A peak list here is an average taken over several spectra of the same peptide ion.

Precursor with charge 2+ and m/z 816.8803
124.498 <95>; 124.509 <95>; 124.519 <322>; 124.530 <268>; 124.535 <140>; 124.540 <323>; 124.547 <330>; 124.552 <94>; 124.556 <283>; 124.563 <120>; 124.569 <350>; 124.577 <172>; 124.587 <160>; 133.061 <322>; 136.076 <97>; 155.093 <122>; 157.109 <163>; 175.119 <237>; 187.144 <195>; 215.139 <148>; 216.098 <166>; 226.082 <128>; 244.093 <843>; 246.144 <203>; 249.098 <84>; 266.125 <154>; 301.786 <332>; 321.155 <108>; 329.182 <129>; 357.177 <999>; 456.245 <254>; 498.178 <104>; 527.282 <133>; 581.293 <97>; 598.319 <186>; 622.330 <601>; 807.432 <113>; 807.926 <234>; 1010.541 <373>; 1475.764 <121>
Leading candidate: NELVAAMGEENQTLN (0.99)
Mods: none
Theoretical neutral mass: 1631.7461 Da
Source protein: Signal recognition particle protein (ffh, P0AGD7)
Order not shown by the fragments: N1-E2, M7-T13
Ion assignments:
124.498 <95> <?>; 124.509 <95> <?>; 124.519 <322> <?>; 124.530 <268> <?>; 124.535 <140> <?>; 124.540 <323> <?>; 124.547 <330> <?>; 124.552 <94> <?>; 124.556 <283> <?>; 124.563 <120> <?>; 124.569 <350> <?>; 124.577 <172> <?>; 124.587 <160> <?>; 133.061 <322> <y1>; 136.076 <97> <?>; 155.093 <122> <?>; 157.109 <163> <?>; 175.119 <237> <?>; 187.144 <195> <?>; 215.139 <148> <?>; 216.098 <166> <a2>; 226.082 <128> <b2-H2O>; 244.093 <843> <b2>; 246.144 <203> <y2>; 249.098 <84> <?>; 266.125 <154> <?>; 301.786 <332> <?>; 321.155 <108> <?>; 329.182 <129> <a3>; 357.177 <999> <b3>; 456.245 <254> <b4>; 498.178 <104> <?>; 527.282 <133> <b5>; 581.293 <97> <b6-NH3>; 598.319 <186> <b6>; 622.330 <601> <?>; 807.432 <113> <?>; 807.926 <234> <?>; 1010.541 <373> <?>; 1475.764 <121> <?>

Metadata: This one is from Escherichia coli. Ion dissociation was performed by HCD.